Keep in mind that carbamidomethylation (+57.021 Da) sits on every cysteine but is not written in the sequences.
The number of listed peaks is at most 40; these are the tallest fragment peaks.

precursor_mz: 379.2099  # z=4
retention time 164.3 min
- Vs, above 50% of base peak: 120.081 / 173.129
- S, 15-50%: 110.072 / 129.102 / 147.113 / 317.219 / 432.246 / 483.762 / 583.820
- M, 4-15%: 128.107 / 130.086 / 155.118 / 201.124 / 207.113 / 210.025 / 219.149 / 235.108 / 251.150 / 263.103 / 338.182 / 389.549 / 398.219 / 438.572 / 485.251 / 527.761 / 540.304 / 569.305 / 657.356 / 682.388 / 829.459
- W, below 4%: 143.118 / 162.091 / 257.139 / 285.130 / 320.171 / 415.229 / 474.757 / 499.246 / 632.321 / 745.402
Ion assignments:
- 147.113: y1
- 317.219: y3
- 432.246: y4
- 569.305: y5
- 682.388: y6
- 829.459: y7
- 415.229: y7 2+
- 483.762: y8 2+
- 540.304: y9 2+
- 583.820: y10 2+
- 389.549: y10 3+
- 657.356: y11 2+
- 438.572: y11 3+
- 201.124: b2
- 129.102: y1-H2O
- 130.086: y1-NH3
- 173.129: a2
- 207.113: internal FS-CO
- 235.108: internal FS
- 251.150: internal LH
- 320.171: internal SLH-H2O
- 338.182: internal SLH
- 398.219: internal LHF
- 485.251: internal FSLH
- 110.072: imm. H
- 120.081: imm. F
Best hit: TVFSLHFLHN(deam)GIK (firm, 99%)
Modified residues: deamidation on N10; Monoisotopic mass: 1512.8089 Da; Mass error: +1.1 ppm; Explained intensity: 88%; Bond coverage: 10 of 12; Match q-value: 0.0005; Stretches of unproven order: T1-V2, G11-I12

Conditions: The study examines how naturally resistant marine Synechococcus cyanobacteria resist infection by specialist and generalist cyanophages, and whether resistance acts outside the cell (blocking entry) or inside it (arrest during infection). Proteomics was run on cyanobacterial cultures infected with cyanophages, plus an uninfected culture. Sample details: organism: Synechococcus; treatment: cyanophage infection. Proteolytic enzyme: trypsin. Precursors were fragmented using HCD; instrument: Q Exactive.